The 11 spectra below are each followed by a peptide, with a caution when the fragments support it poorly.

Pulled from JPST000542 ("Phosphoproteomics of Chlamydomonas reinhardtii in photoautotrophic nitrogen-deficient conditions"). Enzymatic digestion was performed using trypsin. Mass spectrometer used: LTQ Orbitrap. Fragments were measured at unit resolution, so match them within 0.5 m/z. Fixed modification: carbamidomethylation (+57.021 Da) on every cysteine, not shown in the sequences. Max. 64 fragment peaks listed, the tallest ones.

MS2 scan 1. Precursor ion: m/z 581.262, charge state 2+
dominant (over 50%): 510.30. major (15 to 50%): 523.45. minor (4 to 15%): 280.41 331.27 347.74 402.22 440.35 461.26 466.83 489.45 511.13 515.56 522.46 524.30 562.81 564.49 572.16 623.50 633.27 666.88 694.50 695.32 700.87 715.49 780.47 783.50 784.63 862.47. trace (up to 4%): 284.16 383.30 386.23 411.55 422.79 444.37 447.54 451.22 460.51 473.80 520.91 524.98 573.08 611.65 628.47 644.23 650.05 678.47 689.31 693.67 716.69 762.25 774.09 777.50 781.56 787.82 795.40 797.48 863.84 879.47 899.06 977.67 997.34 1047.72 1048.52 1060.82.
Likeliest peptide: TS[+79.9663]LFGSSAPSK [60%]; or T[+79.9663]SLFGSSAPSK [35%]
The peaks do not settle the modification site.
Identified fragments (first sequence): 284.16 [b3-H3PO4] | 331.27 [y3] | 402.22 [y4] | 489.45 [y5] | 633.27 [y7] | 780.47 [y8] | 781.56 [y8 13C]

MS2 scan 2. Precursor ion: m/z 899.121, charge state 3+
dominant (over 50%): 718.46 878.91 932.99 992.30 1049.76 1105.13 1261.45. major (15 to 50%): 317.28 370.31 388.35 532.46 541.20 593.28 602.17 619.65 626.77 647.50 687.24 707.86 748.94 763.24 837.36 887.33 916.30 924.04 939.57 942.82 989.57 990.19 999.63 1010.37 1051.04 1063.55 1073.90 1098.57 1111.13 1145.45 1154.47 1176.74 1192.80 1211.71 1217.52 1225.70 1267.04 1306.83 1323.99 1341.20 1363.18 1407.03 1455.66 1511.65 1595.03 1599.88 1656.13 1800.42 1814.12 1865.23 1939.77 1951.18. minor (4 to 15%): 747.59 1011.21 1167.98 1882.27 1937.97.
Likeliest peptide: LLQLETLQASLLSTDS[+79.9663]AIADGSAAAR [65%]; or LLQLETLQASLLS[+79.9663]TDSAIADGSAAAR [25%]
The peaks do not settle the modification site.
Identified fragments (first sequence): 317.28 [y3] | 370.31 [y4-H2O] | 388.35 [y4] | 532.46 [y6] | 647.50 [y7] | 687.24 [y14^2] | 718.46 [y8] | 747.59 [b14-H2O^2] | 878.91 [y18^2] | 924.04 [b17-H2O^2] | 932.99 [b17^2] | 939.57 [b8] | 942.82 [y19^2] | 989.57 [b18^2] | 999.63 [y20^2] | 1073.90 [b20-H2O^2] | 1111.13 [b21^2] | 1154.47 [b22^2] | 1176.74 [b24-H3PO4^2] | 1192.80 [b11-H2O] | 1225.70 [b24^2] | 1261.45 [b25^2] | 1306.83 [b12-NH3] | 1323.99 [b12] | 1865.23 [b17] | 1951.18 [b19-H3PO4]

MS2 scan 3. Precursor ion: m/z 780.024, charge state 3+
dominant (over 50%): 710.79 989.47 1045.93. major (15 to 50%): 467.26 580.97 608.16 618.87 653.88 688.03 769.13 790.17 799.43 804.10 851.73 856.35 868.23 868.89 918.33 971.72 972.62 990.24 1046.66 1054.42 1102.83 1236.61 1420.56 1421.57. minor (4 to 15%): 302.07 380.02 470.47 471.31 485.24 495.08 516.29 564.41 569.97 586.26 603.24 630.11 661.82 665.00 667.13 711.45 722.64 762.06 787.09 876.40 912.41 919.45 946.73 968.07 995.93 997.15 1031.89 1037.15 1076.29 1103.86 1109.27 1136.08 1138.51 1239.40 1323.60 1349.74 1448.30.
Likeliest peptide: IDLETAVS[+79.9663]QAQIAWENQLND [75%]; or IDLET[+79.9663]AVSQAQIAWENQLND [15%]
The peaks do not settle the modification site.
Identified fragments (first sequence): 470.47 [b9-H3PO4^2] | 569.97 [b11-H3PO4^2] | 586.26 [y5-NH3] | 603.24 [y5] | 618.87 [b11^2] | 661.82 [b13-H3PO4^2] | 710.79 [b13^2] | 804.10 [b14^2] | 868.23 [b15^2] | 876.40 [b16-H3PO4^2] | 918.33 [y7] | 919.45 [y7 13C] | 989.47 [y8] | 997.15 [b18-H3PO4^2] | 1037.15 [b18-H2O^2] | 1045.93 [b18^2] | 1054.42 [b19-H3PO4^2] | 1138.51 [b11-H3PO4] | 1236.61 [b11] | 1349.74 [b12] | 1420.56 [b13] | 1421.57 [b13 13C]

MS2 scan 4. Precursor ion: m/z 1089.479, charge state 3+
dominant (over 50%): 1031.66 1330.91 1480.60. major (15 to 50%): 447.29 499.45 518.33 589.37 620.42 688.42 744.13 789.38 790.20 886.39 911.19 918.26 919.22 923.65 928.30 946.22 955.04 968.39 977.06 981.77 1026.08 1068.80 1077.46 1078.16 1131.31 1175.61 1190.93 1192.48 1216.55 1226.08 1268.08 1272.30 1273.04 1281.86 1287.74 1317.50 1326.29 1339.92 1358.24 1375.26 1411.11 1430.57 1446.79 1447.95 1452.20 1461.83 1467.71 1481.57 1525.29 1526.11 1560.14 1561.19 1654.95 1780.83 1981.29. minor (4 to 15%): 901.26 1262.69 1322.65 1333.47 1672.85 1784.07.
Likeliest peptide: AAGSALS[+79.9663]TQS[+79.9663]LDNAM[+15.9949]DAQAAGQIETVAATGAAK [20%]; or AAGS[+79.9663]ALSTQS[+79.9663]LDNAM[+15.9949]DAQAAGQIETVAATGAAK [20%]; or AAGS[+79.9663]ALS[+79.9663]TQSLDNAM[+15.9949]DAQAAGQIETVAATGAAK [20%]; or AAGS[+79.9663]ALST[+79.9663]QSLDNAM[+15.9949]DAQAAGQIETVAATGAAK [10%]; or something else [30%]
The peaks do not settle the modification site.
Identified fragments (first sequence): 447.29 [y5] | 518.33 [y6] | 589.37 [y7] | 620.42 [b7-H2O] | 688.42 [y8] | 744.13 [y16^2] | 789.38 [y9] | 790.20 [y9 13C] | 946.22 [y20^2] | 955.04 [b18^2] | 977.06 [b20-H3PO4^2] | 981.77 [b19-H2O^2] | 1026.08 [b20^2] | 1031.66 [y11] | 1190.93 [b24-H3PO4^2] | 1216.55 [y13] | 1262.69 [b12] | 1287.74 [y14] | 1326.29 [b27-H3PO4^2] | 1330.91 [b26-H2O^2] | 1339.92 [b26^2] | 1375.26 [b27^2] | 1430.57 [b14-NH3] | 1452.20 [b29-H2O^2] | 1480.60 [b30-H2O^2] | 1525.29 [b31^2 or y30-H2O^2] | 1672.85 [y18] | 1780.83 [b17]

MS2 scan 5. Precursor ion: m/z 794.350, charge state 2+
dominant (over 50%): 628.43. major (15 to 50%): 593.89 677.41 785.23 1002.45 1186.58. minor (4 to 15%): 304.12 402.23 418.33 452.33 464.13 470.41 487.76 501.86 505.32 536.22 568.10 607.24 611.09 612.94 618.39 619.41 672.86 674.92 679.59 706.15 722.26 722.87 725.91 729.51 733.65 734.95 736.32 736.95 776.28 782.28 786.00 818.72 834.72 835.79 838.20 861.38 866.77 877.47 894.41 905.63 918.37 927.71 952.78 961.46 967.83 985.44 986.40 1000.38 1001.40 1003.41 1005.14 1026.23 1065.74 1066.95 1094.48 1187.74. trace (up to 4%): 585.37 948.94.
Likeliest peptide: SFS[+79.9663]PSPSAELSAEAK [95%]
Identified fragments: 304.12 [b3-H3PO4] | 402.23 [b3] | 418.33 [y4] | 505.32 [y5] | 568.10 [b5-H2O] | 585.37 [b6-H3PO4] | 593.89 [y12^2] | 618.39 [y6] | 628.43 [y13-H3PO4^2] | 677.41 [y13^2] | 729.51 [y7-H2O] | 785.23 [p-H2O^2] | 905.63 [y9] | 1002.45 [y10] | 1003.41 [y10 13C] | 1186.58 [y12] | 1187.74 [y12 13C]

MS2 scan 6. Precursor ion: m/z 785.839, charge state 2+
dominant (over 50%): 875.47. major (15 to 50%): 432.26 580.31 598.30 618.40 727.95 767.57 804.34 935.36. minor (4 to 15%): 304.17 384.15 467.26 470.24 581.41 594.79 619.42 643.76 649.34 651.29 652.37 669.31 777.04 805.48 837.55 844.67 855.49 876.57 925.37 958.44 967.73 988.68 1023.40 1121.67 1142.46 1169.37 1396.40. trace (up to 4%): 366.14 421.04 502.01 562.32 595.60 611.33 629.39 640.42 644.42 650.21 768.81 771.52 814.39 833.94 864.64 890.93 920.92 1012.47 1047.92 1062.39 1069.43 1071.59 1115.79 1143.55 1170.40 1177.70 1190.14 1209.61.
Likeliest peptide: EGSQT[+79.9663]IAWWQER [95%]
Identified fragments: 304.17 [y2] | 384.15 [b4-H2O] | 432.26 [y3] | 598.30 [b6-H3PO4] | 618.40 [y4] | 619.42 [y4 13C] | 649.34 [y9^2] | 669.31 [b7-H3PO4] | 767.57 [b7] | 777.04 [p-H2O^2] | 804.34 [y5] | 805.48 [y5 13C] | 855.49 [b8-H3PO4] | 875.47 [y6] | 876.57 [y6 13C] | 925.37 [a8] | 935.36 [b8-H2O] | 988.68 [y7] | 1071.59 [y8-H3PO4]

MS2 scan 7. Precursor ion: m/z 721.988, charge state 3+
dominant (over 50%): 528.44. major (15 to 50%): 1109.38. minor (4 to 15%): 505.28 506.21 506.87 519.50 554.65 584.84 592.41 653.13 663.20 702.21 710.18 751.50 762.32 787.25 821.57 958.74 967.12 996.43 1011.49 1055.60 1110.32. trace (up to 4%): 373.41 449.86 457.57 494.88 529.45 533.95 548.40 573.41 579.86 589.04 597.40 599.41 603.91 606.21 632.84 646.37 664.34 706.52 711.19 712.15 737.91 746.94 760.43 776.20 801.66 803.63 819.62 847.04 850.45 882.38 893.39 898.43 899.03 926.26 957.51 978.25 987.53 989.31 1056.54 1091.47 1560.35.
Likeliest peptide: S[+79.9663]RGS[+79.9663]LDGYLPPVVASDASGR [95%]
Identified fragments: 505.28 [y5] | 506.21 [b9-H3PO4^2] | 528.44 [y11^2] | 554.65 [b10-H3PO4^2] | 584.84 [y12^2] | 592.41 [y6] | 653.13 [b12-H3PO4^2] | 663.20 [y7] | 737.91 [b14-H3PO4^2] | 751.50 [b13^2] | 762.32 [y8] | 821.57 [b15-H2O^2] | 898.43 [b8-H3PO4] | 967.12 [b18^2] | 996.43 [b8] | 1011.49 [b9-H3PO4] | 1055.60 [y11] | 1056.54 [y11 13C] | 1091.47 [b9-H2O] | 1109.38 [b9] | 1110.32 [b9 13C]

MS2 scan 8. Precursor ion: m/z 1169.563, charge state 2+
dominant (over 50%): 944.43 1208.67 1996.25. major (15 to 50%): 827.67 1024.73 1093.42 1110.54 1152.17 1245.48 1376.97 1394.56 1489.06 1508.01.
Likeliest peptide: VATAYPDLIGEDPS[+79.9663]NALANLTL [40%]; or VATAYPDLIGEDPSNALANLT[+79.9663]L [20%]; or something else [40%]
The peaks do not settle the modification site.
Identified fragments (first sequence): 944.43 [b9] | 1093.42 [y10] | 1110.54 [y11-H3PO4] | 1208.67 [y11] | 1245.48 [b12] | 1394.56 [y13] | 1996.25 [y18]

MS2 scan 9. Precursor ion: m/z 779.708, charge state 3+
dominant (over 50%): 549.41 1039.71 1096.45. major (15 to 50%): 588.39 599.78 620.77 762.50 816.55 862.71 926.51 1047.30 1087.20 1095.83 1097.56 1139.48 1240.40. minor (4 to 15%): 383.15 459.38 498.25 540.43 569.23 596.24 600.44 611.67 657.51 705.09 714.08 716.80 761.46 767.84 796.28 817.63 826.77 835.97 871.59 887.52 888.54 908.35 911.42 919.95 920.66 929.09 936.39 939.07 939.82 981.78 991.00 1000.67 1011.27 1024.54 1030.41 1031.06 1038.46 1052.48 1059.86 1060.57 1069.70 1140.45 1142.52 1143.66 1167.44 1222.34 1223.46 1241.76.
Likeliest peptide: SLS[+79.9663]LDAEDLDTPIADLEQALK [65%]; or S[+79.9663]LSLDAEDLDTPIADLEQALK [30%]
The peaks do not settle the modification site.
Identified fragments (first sequence): 383.15 [b4-H3PO4] | 459.38 [y4] | 498.25 [b5-H3PO4] | 549.41 [y10^2] | 569.23 [b6-H3PO4] | 588.39 [y5] | 596.24 [b5] | 599.78 [y11^2] | 620.77 [b11^2 or b12-H3PO4^2] | 657.51 [y12^2] | 714.08 [y13^2] | 716.80 [b13-H2O^2] | 761.46 [b14^2] | 762.50 [y14-H2O^2] | 796.28 [b7] | 816.55 [y7] | 817.63 [y7 13C] | 835.97 [y15^2] | 862.71 [y16-H2O^2] | 871.59 [y16^2] | 887.52 [y8] | 888.54 [y8 13C] | 911.42 [b8] | 919.95 [y17-H2O^2] | 926.51 [b9-H3PO4] | 929.09 [y17^2] | 1000.67 [y9] | 1024.54 [b9] | 1039.71 [b19^2] | 1047.30 [b20-H3PO4^2] | 1087.20 [b20-H2O^2] | 1096.45 [b20^2] | 1139.48 [b10] | 1140.45 [b10 13C] | 1142.52 [b11-H3PO4] | 1143.66 [b11-H3PO4 13C] | 1240.40 [b11]

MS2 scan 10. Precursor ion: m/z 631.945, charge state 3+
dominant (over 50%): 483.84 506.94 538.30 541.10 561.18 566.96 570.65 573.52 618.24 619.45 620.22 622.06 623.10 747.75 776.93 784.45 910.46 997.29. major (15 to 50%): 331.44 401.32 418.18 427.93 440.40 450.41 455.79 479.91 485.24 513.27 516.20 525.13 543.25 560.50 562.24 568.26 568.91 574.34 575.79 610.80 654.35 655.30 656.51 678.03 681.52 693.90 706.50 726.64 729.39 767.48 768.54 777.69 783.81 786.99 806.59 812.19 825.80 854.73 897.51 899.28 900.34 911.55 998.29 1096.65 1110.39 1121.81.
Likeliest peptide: DKPTTLQLS[+79.9663]GGSIDSS[+79.9663]K [35%]; or DKPTTLQLSGGS[+79.9663]IDSS[+79.9663]K [25%]; or DKPTTLQLS[+79.9663]GGSIDS[+79.9663]SK [20%]; or DKPTTLQLSGGS[+79.9663]IDS[+79.9663]SK [15%]
The peaks do not settle the modification site.
Identified fragments (first sequence): 401.32 [y3] | 418.18 [y4-H3PO4] | 483.84 [b9-H3PO4^2] | 516.20 [y4] | 543.25 [b5] | 561.18 [b10^2] | 610.80 [y11-H2O^2] | 618.24 [y6-H3PO4] | 620.22 [y11^2] | 656.51 [b6] | 678.03 [y13-H3PO4^2] | 726.64 [y13^2] | 747.75 [b14^2] | 784.45 [b7] | 825.80 [y15^2 or b16-H3PO4^2] | 897.51 [b8] | 899.28 [y9-H3PO4] | 997.29 [y9] | 998.29 [y9 13C] | 1110.39 [y10]

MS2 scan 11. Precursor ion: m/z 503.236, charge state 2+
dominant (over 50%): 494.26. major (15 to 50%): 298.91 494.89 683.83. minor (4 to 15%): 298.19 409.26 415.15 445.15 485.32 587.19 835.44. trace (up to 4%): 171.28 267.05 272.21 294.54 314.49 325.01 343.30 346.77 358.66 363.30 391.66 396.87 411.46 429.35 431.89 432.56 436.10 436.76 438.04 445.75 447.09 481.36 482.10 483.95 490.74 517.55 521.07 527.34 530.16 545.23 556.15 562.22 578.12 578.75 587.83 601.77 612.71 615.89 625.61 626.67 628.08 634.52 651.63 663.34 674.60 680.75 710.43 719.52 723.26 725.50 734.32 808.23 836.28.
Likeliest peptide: GLTATTS[+79.9663]FK [80%]; or GLTATT[+79.9663]SFK [10%]; or GLTAT[+79.9663]TSFK [5%]
The peaks do not settle the modification site.
Identified fragments (first sequence): 272.21 [b3] | 494.26 [p-H2O^2] | 527.34 [b6-H2O] | 663.34 [y5] | 734.32 [y6] | 835.44 [y7] | 836.28 [y7 13C]